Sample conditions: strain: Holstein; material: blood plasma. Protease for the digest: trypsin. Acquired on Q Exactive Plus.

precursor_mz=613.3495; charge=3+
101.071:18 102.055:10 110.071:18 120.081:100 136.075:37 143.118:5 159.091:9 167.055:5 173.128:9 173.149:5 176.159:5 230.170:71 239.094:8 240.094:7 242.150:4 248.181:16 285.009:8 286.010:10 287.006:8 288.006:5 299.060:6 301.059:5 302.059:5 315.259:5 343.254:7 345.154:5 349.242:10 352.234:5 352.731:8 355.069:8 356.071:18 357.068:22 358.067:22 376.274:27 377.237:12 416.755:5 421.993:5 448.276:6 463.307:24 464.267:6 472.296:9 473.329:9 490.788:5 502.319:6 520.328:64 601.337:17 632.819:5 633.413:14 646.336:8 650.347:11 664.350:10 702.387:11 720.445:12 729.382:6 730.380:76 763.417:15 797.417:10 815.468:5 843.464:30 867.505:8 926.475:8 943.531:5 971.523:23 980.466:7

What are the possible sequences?
[TMT6plex]-LEEELQFSLGSK[TMT6plex] - 99%

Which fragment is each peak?
immonium Q: 101.071
immonium E: 102.055
immonium F: 120.081
whole tag: 230.170
int(LQ): 242.150
a1: 315.259
b1: 343.254
y1: 376.274
y2: 463.307
b2: 472.296
y3-H2O: 502.319
y3: 520.328
b3: 601.337
y4: 633.413
a4: 702.387
y5: 720.445
b4: 730.380
a5: 815.468
b5: 843.464
y6: 867.505
a6: 943.531
b6: 971.523

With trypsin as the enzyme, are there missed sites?
Missed cleavages: none.